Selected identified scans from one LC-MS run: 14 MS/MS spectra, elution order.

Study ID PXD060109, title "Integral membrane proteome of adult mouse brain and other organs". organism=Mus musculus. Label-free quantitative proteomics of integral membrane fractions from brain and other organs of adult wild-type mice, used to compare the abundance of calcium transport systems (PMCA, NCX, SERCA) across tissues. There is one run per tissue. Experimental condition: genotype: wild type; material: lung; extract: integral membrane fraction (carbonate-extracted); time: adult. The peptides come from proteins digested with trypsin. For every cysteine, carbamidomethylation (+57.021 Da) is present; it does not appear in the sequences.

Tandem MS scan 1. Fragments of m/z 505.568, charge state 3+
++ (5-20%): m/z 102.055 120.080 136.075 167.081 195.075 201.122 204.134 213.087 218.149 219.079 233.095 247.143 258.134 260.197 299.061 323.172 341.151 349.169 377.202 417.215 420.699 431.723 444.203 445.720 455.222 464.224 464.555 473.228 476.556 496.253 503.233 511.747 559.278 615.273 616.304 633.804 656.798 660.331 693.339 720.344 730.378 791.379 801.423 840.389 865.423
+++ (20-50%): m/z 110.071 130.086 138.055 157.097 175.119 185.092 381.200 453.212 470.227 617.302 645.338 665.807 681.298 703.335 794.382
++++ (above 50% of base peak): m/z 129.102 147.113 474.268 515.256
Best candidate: SPTEM[+15.9949]LHSTPAGDR
Certainty: firm, 99%
Other possibilities: -
Neutral mass: 1513.682 Da
Residues the ladder does not order: T3-L6, P10-D13
Marked peaks:
- immonium E, 102.055
- immonium H, 110.071
- a2, 157.097
- b2-18, 167.081
- y1, 175.119
- b2, 185.092
- y5(2+), 258.134
- y8(2+), 420.699
- y12(3+), 444.203
- y13(3+), 476.556
- y5, 515.256
- y6, 616.304
- y12-64(2+), 633.804
- y12-18(2+), 656.798
- y12(2+), 665.807
- y7, 703.335
- y8, 840.389

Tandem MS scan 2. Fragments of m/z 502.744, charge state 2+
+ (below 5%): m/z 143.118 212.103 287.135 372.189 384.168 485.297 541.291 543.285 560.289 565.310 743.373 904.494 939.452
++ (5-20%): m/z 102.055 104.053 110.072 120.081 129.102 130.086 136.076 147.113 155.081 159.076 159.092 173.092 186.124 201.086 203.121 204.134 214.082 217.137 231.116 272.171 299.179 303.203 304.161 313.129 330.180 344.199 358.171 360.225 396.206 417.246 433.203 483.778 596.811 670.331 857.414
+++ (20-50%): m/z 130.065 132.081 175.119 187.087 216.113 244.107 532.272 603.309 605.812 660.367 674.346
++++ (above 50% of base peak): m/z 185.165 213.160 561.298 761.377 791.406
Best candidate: GWSAAVEER
Certainty: firm, 99%
Other possibilities: -
Neutral mass: 1003.473 Da
Residues the ladder does not order: G1-W2
Marked peaks:
- immonium E, 102.055
- immonium W, 159.092
- y1, 175.119
- a2, 216.113
- b2, 244.107
- y2-17, 287.135
- y2, 304.161
- b3-18, 313.129
- y7-18(2+), 372.189
- b4-18, 384.168
- y3, 433.203
- y4, 532.272
- y5, 603.309
- y6, 674.346
- y7-18, 743.373
- y7, 761.377
Probable co-eluting peptide: VIMVGSGGVGK, charge 2, m/z 502.28; its peaks: y1 147.113, y2 204.134, b2 213.160, y3 303.203, b3 344.199, y4 360.225, y5 417.246, y7 561.298, y8 660.367, y9 791.406, y10 904.494

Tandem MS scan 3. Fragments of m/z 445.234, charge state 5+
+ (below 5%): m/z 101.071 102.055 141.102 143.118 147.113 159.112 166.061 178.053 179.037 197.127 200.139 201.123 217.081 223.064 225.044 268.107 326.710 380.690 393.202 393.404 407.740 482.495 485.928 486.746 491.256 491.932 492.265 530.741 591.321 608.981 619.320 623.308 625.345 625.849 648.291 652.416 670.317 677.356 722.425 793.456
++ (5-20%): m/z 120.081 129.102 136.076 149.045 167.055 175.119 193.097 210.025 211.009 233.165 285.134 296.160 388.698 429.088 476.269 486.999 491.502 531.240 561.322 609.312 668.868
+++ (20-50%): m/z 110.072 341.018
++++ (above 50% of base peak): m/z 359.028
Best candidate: LFHTSYHSQAVHIRPICR
Certainty: good, 90%
Other possibilities: -
Neutral mass: 2221.134 Da
Residues the ladder does not order: L1-F2, T4-Y6, A10-V11, I13-C17
Marked peaks:
- immonium Q, 101.071
- immonium H, 110.072
- immonium F, 120.081
- immonium Y, 136.076
- y1, 175.119
- a2, 233.165
- y16(5+), 393.202
- y16(5+) iso1, 393.404
- y6(2+), 407.740
- y7(2+), 476.269
- y12(3+), 491.932
- y12(3+) iso1, 492.265
- y9(2+), 561.322
- y15(3+), 608.981
- y15(3+) iso1, 609.312
- y10(2+), 625.345
- y10(2+) iso1, 625.849
- y11(2+), 668.868

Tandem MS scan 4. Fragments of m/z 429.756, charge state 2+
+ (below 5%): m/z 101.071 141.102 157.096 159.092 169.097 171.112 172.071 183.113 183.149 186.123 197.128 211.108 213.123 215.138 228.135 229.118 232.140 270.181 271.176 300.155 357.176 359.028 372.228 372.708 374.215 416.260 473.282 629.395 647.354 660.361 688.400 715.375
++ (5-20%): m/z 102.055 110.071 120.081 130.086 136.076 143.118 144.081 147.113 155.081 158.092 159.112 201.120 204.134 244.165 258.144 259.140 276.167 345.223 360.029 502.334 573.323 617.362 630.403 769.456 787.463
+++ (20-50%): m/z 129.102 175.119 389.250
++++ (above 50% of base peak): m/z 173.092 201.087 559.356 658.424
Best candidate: AEVGLLTR
Certainty: firm, 98%
Other possibilities: -
Neutral mass: 857.497 Da
Residues the ladder does not order: none
Marked peaks:
- immonium E, 102.055
- internal VG-28, 129.102
- internal GL-28, 143.118
- internal VG, 157.096
- y1-17, 158.092
- internal GL, 171.112
- a2, 173.092
- y1, 175.119
- internal LT-18, 197.128
- b2, 201.087
- internal EV-18, 211.108
- internal LT, 215.138
- internal EV, 229.118
- y2-17, 259.140
- internal VGL, 270.181
- y5-18(2+), 271.176
- y2, 276.167
- b3, 300.155
- b4, 357.176
- y3, 389.250
- y4, 502.334
- y5, 559.356
- y6, 658.424
- y7-18, 769.456
- y7, 787.463

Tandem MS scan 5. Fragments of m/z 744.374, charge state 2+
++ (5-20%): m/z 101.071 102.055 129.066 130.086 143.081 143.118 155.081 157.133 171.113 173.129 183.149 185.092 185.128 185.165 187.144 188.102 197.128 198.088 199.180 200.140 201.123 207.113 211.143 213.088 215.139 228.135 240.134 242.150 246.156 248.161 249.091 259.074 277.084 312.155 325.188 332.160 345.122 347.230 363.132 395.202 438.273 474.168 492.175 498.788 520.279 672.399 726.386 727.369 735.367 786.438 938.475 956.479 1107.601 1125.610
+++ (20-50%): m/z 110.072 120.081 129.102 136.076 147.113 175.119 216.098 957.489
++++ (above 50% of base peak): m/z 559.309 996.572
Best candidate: NTM[+15.9949]EPLNIPDVTK
Certainty: firm, 99%
Other possibilities: -
Neutral mass: 1486.733 Da
Residues the ladder does not order: N1-T2, P5-L6, P9-D10
Marked peaks:
- immonium E, 102.055
- y1-18, 129.102
- y1-17, 130.086
- y1, 147.113
- internal VT-28, 173.129
- internal PL-28, 183.149
- internal PD-28, 185.092
- a2, 188.102
- b2-18, 198.088
- internal LN-28, 200.140
- internal VT, 201.123
- internal PL, 211.143
- internal PD, 213.088
- b2, 216.098
- internal LN, 228.135
- y2, 248.161
- internal TM[+15.9949], 249.091
- internal M[+15.9949]E-18, 259.074
- internal M[+15.9949]E, 277.084
- internal PDV, 312.155
- internal PLN, 325.188
- b3-18, 345.122
- y3, 347.230
- b3, 363.132
- internal PLNI, 438.273
- b4-18, 474.168
- b4, 492.175
- y9(2+), 498.788
- y5, 559.309
- y6, 672.399
- prec-18(2+), 735.367
- y7, 786.438
- y9, 996.572
- y10-18, 1107.601
- y10, 1125.610

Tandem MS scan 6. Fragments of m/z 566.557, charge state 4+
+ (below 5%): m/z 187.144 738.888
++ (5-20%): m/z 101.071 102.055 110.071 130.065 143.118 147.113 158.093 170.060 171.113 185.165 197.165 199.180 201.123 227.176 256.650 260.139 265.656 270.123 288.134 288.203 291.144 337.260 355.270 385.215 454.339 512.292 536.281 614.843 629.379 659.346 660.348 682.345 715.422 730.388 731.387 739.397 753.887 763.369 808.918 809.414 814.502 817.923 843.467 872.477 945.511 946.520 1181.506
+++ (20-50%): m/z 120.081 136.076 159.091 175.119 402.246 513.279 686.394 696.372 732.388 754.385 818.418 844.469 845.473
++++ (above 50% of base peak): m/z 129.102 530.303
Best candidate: KLLVSSEDYGRDLTGVQNLR
Certainty: firm, 99%
Other possibilities: -
Neutral mass: 2262.199 Da
Residues the ladder does not order: K1-L3, S5-E7, G10-D12
Marked peaks:
- immonium Q, 101.071
- immonium E, 102.055
- immonium Y, 136.076
- y1-17, 158.093
- y1, 175.119
- internal LL-28, 199.180
- internal LL, 227.176
- y4(2+), 265.656
- y2, 288.203
- b3-18, 337.260
- b3, 355.270
- y3-17, 385.215
- y3, 402.246
- b4, 454.339
- y4-18, 512.292
- y4-17, 513.279
- y4, 530.303
- y11(2+), 614.843
- y5, 629.379
- b18(3+), 659.346
- b12(2+), 682.345
- y6, 686.394
- y12(2+), 696.372
- b13(2+), 738.888
- y13(2+), 753.887
- y13(2+) iso1, 754.385
- b15-18(2+), 808.918
- b15-17(2+), 809.414
- b15(2+), 817.923
- b15(2+) iso1, 818.418
- b8, 872.477

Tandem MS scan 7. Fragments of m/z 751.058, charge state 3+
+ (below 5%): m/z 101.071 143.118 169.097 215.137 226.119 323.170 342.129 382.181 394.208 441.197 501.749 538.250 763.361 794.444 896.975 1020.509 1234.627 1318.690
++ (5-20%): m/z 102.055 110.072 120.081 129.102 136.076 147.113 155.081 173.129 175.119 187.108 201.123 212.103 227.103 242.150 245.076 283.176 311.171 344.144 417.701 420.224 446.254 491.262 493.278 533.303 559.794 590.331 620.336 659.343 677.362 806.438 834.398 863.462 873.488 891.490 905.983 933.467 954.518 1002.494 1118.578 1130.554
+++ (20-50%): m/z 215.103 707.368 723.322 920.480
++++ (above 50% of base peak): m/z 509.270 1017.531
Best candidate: VDEPPPQAVSLTPGGVSSSALSR
Certainty: firm, 99%
Other possibilities: -
Neutral mass: 2250.152 Da
Residues the ladder does not order: V1-D2, P6-Q7, S19-S22
Marked peaks:
- immonium Q, 101.071
- immonium E, 102.055
- internal PG, 155.081
- internal SL-28, 173.129
- y1, 175.119
- a2, 187.108
- internal SL, 201.123
- internal PGG, 212.103
- b2, 215.103
- internal LT, 215.137
- internal PQ, 226.119
- internal EP, 227.103
- internal DE, 245.076
- internal PGGV, 311.171
- internal PPQ, 323.170
- internal DEP, 342.129
- b3, 344.144
- internal PPQA, 394.208
- internal PPPQ, 420.224
- b4, 441.197
- internal PPPQA, 491.262
- internal PPQAV, 493.278
- y11(2+), 509.270
- y5, 533.303
- b5, 538.250
- y12(2+), 559.794
- internal PPPQAV, 590.331
- y6, 620.336
- y7, 707.368
- b7, 763.361
- y8, 806.438
- b8, 834.398
- y9, 863.462
- y19-18(2+), 896.975
- y19(2+), 905.983
- y10, 920.480
- b9, 933.467
- y20(2+), 954.518
- b10-18, 1002.494
- y11, 1017.531
- b10, 1020.509
- y12, 1118.578
- b12, 1234.627
- y14, 1318.690

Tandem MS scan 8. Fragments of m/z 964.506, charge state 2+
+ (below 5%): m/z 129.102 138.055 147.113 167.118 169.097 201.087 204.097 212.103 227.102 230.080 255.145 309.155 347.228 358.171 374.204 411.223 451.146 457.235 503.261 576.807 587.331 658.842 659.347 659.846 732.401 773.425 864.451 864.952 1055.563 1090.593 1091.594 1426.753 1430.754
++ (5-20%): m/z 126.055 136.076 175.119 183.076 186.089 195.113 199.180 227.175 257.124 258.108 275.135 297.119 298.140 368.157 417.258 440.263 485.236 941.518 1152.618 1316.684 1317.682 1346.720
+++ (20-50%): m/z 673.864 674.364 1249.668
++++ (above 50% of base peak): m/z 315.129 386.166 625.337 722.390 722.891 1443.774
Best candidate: [+42.0106]-SAGGAVPPPPNPAVSFPAPR
Certainty: firm, 99%
Other possibilities: -
Neutral mass: 1926.997 Da
Residues the ladder does not order: S1-A2, P12-A13, P17-P19
Marked peaks:
- internal PP-28, 167.118
- internal PA, 169.097
- y1, 175.119
- b2-18, 183.076
- internal AGG, 186.089
- internal PP, 195.113
- b2, 201.087
- internal PN, 212.103
- y2-17, 255.145
- internal AGGA, 257.124
- b3, 258.108
- b4-18, 297.119
- internal PPN, 309.155
- b4, 315.129
- a5, 358.171
- b5-18, 368.157
- b5, 386.166
- y4, 440.263
- b6, 485.236
- internal PPPPN, 503.261
- y11(2+), 576.807
- y5, 587.331
- y12(2+), 625.337
- y13(2+), 673.864
- y6, 674.364
- y14(2+), 722.390
- y14(2+) iso1, 722.891
- y7, 773.425
- y9, 941.518
- y10, 1055.563
- y11, 1152.618
- y12, 1249.668
- y13, 1346.720
- y14-17, 1426.753
- y14, 1443.774

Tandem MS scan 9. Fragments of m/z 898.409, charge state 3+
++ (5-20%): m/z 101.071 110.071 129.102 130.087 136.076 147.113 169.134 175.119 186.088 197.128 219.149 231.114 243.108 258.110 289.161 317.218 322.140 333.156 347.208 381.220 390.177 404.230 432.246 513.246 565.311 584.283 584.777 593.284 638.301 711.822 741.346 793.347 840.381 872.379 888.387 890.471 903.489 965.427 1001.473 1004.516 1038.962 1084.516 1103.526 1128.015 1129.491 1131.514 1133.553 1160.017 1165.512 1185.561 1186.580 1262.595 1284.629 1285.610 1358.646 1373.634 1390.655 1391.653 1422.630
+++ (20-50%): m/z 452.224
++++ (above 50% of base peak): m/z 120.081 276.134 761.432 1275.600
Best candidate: AGFVGGQFWSAYM[+15.9949]PCDTQNKDAVK
Certainty: firm, 99%
Other possibilities: -
Neutral mass: 2692.205 Da
Residues the ladder does not order: A1-F3, G5-Q7, S10-A11, P14-D16, T17-K20, A22-V23
Marked peaks:
- a2, 101.071
- immonium F, 120.081
- y1-18, 129.102
- y1-17, 130.087
- immonium Y, 136.076
- y1, 147.113
- internal GQ, 186.088
- internal QN, 243.108
- b3, 276.134
- y3, 317.218
- internal SAY, 322.140
- internal GQF, 333.156
- internal GGQF, 390.177
- y4, 432.246
- y11(2+), 638.301
- y12(2+), 711.822
- y13(2+), 793.347
- y15(2+), 872.379
- y8, 903.489
- y16(2+), 965.427
- y17(2+), 1038.962
- y20-64(2+), 1128.015
- y20(2+), 1160.017
- y11, 1275.600
- y12-64, 1358.646
- y12, 1422.630
Probable co-eluting peptide: IFHDLDM[+15.9949]LTTVQEENEPVIYNR, charge 3, m/z 898.10; its peaks: y1 175.119, y2 289.161, y3 452.224, b4 513.246, y4 565.311, y6 761.432, b7 888.387, y7 890.471, b8 1001.473, y8 1004.516, y9 1133.553, y10 1262.595, y11 1390.655

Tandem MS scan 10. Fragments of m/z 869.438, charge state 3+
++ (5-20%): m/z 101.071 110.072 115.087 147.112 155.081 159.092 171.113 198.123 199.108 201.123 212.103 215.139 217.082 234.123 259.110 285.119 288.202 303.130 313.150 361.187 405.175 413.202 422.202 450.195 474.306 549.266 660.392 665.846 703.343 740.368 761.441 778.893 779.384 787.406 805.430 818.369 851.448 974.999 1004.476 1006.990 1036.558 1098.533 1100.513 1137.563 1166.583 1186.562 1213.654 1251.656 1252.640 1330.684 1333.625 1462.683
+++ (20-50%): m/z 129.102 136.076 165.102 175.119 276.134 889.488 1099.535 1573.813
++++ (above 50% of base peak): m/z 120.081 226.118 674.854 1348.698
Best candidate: STNFVTANPTPQPGGTFQTWSVLR
Certainty: firm, 99%
Other possibilities: -
Neutral mass: 2605.292 Da
Residues the ladder does not order: S1-N3, T6-T10, P11-Q12, G14-T16, S21-V22
Marked peaks:
- immonium Q, 101.071
- immonium F, 120.081
- internal PG, 155.081
- immonium W, 159.092
- internal PT-28, 171.113
- y1, 175.119
- internal PQ-28, 198.123
- internal PT, 199.108
- internal VT, 201.123
- internal NP, 212.103
- internal PQ, 226.118
- internal FQ, 276.134
- b3-18, 285.119
- y2, 288.202
- b3, 303.130
- internal NPT, 313.150
- internal NFV, 361.187
- a4, 422.202
- b4, 450.195
- y4, 474.306
- b5, 549.266
- y5, 660.392
- y12-18(2+), 665.846
- y12(2+), 674.854
- b7-18, 703.343
- y6, 761.441
- y14-17(2+), 778.893
- y14(2+), 787.406
- b8-17, 818.369
- y7, 889.488
- y8, 1036.558
- y11, 1251.656
- y12-18, 1330.684
- y12, 1348.698
- y14, 1573.813

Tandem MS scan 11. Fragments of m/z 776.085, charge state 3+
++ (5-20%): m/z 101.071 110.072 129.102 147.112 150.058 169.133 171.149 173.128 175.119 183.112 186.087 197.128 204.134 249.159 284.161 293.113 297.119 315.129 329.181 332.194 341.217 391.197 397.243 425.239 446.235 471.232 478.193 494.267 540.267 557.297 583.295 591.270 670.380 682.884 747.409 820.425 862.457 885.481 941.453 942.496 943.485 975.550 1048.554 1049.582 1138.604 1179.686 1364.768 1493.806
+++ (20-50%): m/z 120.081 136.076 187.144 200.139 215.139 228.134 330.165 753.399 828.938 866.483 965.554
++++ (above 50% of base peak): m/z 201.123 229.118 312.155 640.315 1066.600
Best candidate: DLTLNLYEGQITVLLGHNGAGK
Certainty: firm, 99%
Other possibilities: -
Neutral mass: 2325.233 Da
Residues the ladder does not order: D1-L2, G9-Q10, G19-A20
Marked peaks:
- immonium Q, 101.071
- immonium H, 110.072
- y1-18, 129.102
- immonium Y, 136.076
- y1, 147.112
- internal GQ, 186.087
- internal LT-28, 187.144
- internal LT-18, 197.128
- internal LN-28, 200.139
- a2, 201.123
- y2, 204.134
- internal LT, 215.139
- internal LN, 228.134
- b2, 229.118
- internal YE, 293.113
- internal EGQ-18, 297.119
- b3-18, 312.155
- internal EGQ, 315.129
- internal TLN, 329.181
- b3, 330.165
- y4, 332.194
- internal LNL, 341.217
- internal NLY, 391.197
- b4-18, 425.239
- y5, 446.235
- internal YEGQ, 478.193
- b5-17, 540.267
- b5, 557.297
- y6, 583.295
- y7, 640.315
- b6, 670.380
- y14(2+), 682.884
- y15(2+), 747.409
- y8, 753.399
- y16-17(2+), 820.425
- y16(2+), 828.938
- y9, 866.483
- y17(2+), 885.481
- y18(2+), 942.496
- y10, 965.554
- y11, 1066.600
- y12, 1179.686
- y14, 1364.768
- y15, 1493.806

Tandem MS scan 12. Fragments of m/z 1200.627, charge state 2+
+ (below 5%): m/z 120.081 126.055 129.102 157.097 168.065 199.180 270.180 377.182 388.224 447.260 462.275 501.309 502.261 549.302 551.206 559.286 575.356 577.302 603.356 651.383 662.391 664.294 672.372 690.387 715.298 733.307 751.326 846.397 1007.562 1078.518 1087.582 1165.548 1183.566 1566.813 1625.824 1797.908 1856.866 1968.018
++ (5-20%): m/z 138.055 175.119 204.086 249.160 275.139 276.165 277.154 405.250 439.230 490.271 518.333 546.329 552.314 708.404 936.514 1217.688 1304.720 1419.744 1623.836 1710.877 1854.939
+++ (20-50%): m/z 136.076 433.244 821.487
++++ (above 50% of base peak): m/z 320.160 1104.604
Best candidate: GVYIIGSSGFDSIPADLGVLYTR
Certainty: firm, 99%
Other possibilities: -
Neutral mass: 2399.239 Da
Residues the ladder does not order: G1-V2
Marked peaks:
- immonium F, 120.081
- a2, 129.102
- immonium Y, 136.076
- b2, 157.097
- y1, 175.119
- internal YI-28, 249.160
- internal LGV, 270.180
- y2, 276.165
- internal YI, 277.154
- b3, 320.160
- a4, 405.250
- b4, 433.244
- y3, 439.230
- internal YIIG, 447.260
- a5, 518.333
- b5, 546.329
- y4, 552.314
- a6, 575.356
- b6, 603.356
- y5, 651.383
- a7, 662.391
- b7-18, 672.372
- b7, 690.387
- y6, 708.404
- y7, 821.487
- y8, 936.514
- y9, 1007.562
- b11-18, 1078.518
- y10-17, 1087.582
- y10, 1104.604
- b12-18, 1165.548
- b12, 1183.566
- y11, 1217.688
- y12, 1304.720
- y13, 1419.744
- y14, 1566.813
- y15, 1623.836
- y16, 1710.877
- y17, 1797.908
- y18, 1854.939
- y19, 1968.018

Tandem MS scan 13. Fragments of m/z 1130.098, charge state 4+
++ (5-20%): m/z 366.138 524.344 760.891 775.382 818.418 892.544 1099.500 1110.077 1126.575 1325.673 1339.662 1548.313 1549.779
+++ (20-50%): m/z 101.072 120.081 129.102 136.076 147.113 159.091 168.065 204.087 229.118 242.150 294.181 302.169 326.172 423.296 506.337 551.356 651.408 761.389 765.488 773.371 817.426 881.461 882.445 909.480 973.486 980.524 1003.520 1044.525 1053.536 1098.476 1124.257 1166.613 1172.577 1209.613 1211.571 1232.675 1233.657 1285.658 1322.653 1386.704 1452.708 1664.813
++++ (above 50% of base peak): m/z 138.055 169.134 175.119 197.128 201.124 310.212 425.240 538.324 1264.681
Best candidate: DLPVLLQLSTSSHQDNLQPVLLTLQVDYTLQASLSLM[+15.9949]NHR
Certainty: firm, 99%
Other possibilities: -
Neutral mass: 4516.363 Da
Residues the ladder does not order: D1-L2, Q7-L8, S9-Q18, P19-V20, T23-Q25, S33-L34, S35-H39
Marked peaks:
- immonium Q, 101.072
- immonium Y, 136.076
- internal PV-28, 169.134
- y1, 175.119
- internal PV, 197.128
- a2, 201.124
- b2, 229.118
- internal LQ, 242.150
- internal LST, 302.169
- internal LPV, 310.212
- b3, 326.172
- internal LPVL, 423.296
- b4, 425.240
- internal PVLLT, 524.344
- b5, 538.324
- internal PVLLQ, 551.356
- b6, 651.408
- y6, 773.371
- y15(2+), 882.445
- b8, 892.544
- y8, 973.486
- y9-64, 980.524
- y9, 1044.525
- y18(2+), 1053.536
- y19(2+), 1110.077
- y20(2+), 1166.613
- y10, 1172.577
- y22-64(2+), 1232.675
- y22(2+), 1264.681
- y11, 1285.658
- y12, 1386.704
- y13, 1549.779
- y14, 1664.813

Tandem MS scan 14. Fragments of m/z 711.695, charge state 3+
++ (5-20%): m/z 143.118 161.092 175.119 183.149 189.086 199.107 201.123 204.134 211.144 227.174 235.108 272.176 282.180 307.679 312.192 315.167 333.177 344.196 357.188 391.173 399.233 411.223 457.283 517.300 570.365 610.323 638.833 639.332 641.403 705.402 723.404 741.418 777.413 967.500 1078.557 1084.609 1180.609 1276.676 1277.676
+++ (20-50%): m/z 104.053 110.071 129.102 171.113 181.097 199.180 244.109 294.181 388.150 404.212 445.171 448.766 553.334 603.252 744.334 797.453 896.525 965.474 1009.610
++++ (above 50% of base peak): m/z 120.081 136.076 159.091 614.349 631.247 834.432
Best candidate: [-17.0265]-QEFGWIIPTLMGYPLAEGK
Certainty: firm, 99%
Other possibilities: -
Neutral mass: 2132.063 Da
Residues the ladder does not order: Q1-F3, P8-T9, G18-K19
Marked peaks:
- immonium M, 104.053
- immonium F, 120.081
- y1-18, 129.102
- immonium Y, 136.076
- immonium W, 159.091
- internal PT-28, 171.113
- internal PT-18, 181.097
- internal IP-28, 183.149
- internal PT, 199.107
- internal II-28, 199.180
- y2, 204.134
- internal IP, 211.144
- internal II, 227.174
- internal GW, 244.109
- internal PLA, 282.180
- internal IPT-18, 294.181
- y6(2+), 307.679
- internal IPT, 312.192
- y3-18, 315.167
- y3, 333.177
- b3, 388.150
- internal FGW, 391.173
- y4, 404.212
- internal PLAE, 411.223
- b4, 445.171
- y5, 517.300
- a5, 603.252
- y6, 614.349
- b5, 631.247
- y12(2+), 638.833
- y12(2+) iso1, 639.332
- b6, 744.334
- y7, 777.413
- y8, 834.432
- y9, 965.474
- y10, 1078.557